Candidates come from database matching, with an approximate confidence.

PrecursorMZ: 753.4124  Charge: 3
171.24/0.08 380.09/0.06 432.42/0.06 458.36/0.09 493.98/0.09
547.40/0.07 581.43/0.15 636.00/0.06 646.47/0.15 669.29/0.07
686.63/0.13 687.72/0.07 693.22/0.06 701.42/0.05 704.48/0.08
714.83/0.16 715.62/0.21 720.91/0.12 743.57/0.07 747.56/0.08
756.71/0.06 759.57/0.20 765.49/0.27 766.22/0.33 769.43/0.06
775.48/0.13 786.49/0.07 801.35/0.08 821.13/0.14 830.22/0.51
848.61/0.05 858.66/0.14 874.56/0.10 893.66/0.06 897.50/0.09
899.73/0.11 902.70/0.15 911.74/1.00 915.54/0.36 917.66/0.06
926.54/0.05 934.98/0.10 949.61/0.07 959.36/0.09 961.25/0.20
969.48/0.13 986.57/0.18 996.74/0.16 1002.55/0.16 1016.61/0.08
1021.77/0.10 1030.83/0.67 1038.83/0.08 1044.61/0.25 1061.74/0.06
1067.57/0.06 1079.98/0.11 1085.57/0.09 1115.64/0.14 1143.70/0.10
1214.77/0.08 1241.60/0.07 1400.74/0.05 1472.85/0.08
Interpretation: VVGSSIDKSELVEGVIVDKER
Match probability: 0.99
Runners-up: none found
Modifications: none | Elemental formula: C97H168N26O35 | Cleavages seen: 12 of 20 | Stretches of unproven order: G3-K8, S9-E10, K19-R21
Peak labels: 171.24 a2 | 432.42 y3 | 458.36 y8++ | 547.40 y4 | 646.47 y5 | 747.56 parent-H2O+++ | 759.57 y6 | 769.43 b8-NH3 | 786.49 b8 | 858.66 y15++ or y7 | 897.50 y8-H2O | 915.54 y8 | 949.61 y17-H2O++ | 1002.55 b10 | 1021.77 y19-H2O++ | 1030.83 y19++ | 1044.61 y9 | 1079.98 y20++ | 1115.64 b11 | 1143.70 y10 | 1214.77 b12 | 1400.74 b14 | 1472.85 y13

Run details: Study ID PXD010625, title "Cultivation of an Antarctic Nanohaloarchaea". Sample conditions: run type: fraction series; organism: Candidatus Nanohaloarchaeum antarcticus with Halorubrum lacusprofundi (enrichment co-culture); material: cells (whole cell protein extract); extract: SDS-PAGE gel slice, in-gel trypsin digest; fraction: gel slice 52-95 kDa. The peptides result from digestion with trypsin. The instrument was Orbitrap Fusion Lumos. Fragment tolerance: 0.5 m/z.